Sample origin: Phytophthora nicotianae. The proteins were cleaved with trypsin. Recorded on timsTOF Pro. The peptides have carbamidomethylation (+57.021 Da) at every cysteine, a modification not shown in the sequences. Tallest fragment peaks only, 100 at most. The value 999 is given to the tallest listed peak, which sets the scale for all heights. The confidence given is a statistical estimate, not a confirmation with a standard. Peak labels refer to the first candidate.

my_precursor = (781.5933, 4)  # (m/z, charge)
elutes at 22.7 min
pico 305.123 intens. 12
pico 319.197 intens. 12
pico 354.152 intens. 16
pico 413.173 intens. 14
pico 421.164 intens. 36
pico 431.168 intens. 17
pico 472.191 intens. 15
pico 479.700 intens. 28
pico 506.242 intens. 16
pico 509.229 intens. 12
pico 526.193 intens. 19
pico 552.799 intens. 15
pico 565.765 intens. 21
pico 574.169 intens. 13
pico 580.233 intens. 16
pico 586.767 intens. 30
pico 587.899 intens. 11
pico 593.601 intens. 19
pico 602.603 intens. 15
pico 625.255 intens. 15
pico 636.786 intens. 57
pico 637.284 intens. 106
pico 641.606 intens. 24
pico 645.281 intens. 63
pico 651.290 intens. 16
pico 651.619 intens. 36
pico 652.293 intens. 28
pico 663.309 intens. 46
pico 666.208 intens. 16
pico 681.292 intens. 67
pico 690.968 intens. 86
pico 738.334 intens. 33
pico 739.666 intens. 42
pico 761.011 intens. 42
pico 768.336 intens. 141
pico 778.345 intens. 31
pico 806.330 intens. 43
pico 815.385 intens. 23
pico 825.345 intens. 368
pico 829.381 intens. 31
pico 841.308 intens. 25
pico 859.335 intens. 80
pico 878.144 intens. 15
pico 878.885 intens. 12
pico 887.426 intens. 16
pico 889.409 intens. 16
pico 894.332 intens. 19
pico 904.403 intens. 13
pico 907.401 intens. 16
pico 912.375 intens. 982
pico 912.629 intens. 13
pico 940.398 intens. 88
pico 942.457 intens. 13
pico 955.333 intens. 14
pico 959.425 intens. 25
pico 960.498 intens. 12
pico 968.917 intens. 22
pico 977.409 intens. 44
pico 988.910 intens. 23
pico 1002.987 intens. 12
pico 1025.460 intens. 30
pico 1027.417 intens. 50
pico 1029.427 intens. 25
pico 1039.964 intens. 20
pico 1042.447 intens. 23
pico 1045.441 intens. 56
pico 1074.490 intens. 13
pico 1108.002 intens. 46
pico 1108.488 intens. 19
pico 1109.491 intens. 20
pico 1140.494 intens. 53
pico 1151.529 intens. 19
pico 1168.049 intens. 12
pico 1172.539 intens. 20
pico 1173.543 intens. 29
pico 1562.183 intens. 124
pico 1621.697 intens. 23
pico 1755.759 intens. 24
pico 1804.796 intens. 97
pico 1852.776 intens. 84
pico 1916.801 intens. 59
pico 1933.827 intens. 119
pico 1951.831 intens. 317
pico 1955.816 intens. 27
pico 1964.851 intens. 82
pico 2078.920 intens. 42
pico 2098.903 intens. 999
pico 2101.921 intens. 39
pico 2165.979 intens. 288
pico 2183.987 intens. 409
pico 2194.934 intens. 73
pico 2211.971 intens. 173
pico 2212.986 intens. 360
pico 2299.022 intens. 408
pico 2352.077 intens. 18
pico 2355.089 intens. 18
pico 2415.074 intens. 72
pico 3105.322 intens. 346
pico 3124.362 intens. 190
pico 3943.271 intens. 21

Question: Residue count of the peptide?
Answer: 29 residues.

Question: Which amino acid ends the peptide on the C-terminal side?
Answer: K, that is, lysine.

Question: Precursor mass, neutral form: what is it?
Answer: Take the m/z, subtract 1.00728, multiply what remains by 4, and you get 3122.344 Da.

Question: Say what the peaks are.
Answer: y3 +TAK = 319.20; y6 +CDS = 681.29; y8 +GS = 825.35; y8++ = 413.17; y9 +S = 912.38; y10 +I = 1025.46; y11 +F = 1172.54; y11++ = 586.77; y19 = 2078.92; y19++ = 1039.96; y20 +S = 2165.98; y22 +SV = 2352.08; b5 = 526.19; b6 +V = 625.26; b8 +M[Oxidation]S = 859.34; b9++ +V = 479.70; b10 +S = 1045.44; b12++ +IN = 636.79; b17 = 1804.80; b18 +M[Oxidation] = 1951.83; b18+++ = 651.29; b19 +F = 2098.90; b20 +I = 2211.97; b21 +S = 2299.02; y20-H2O++ = 1074.49; b8-H2O = 841.31; b8-H2O++ = 421.16; b9-H2O = 940.40; b10-H2O = 1027.42; b11-H2O = 1140.49; b18-H2O = 1933.83; b20-NH3 = 2194.93; a20 = 2183.99; precursor++ = 1562.18; b18+++ isotope = 651.62; b20 isotope = 2212.99

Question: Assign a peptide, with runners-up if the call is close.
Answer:
  EHSGDVM[Oxidation]SVSINPHNPSM[Oxidation]FISGSCDSTAK	0.98

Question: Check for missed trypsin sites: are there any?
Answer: None.

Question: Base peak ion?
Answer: The ion b19 gives the peak at m/z 2098.903; it corresponds to the first 19 residues (EHSGDVMSVSINPHNPSMF), charge 1+.

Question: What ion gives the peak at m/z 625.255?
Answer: m/z 625.255, ion b6, the first 6 residues (EHSGDV), charge 1+.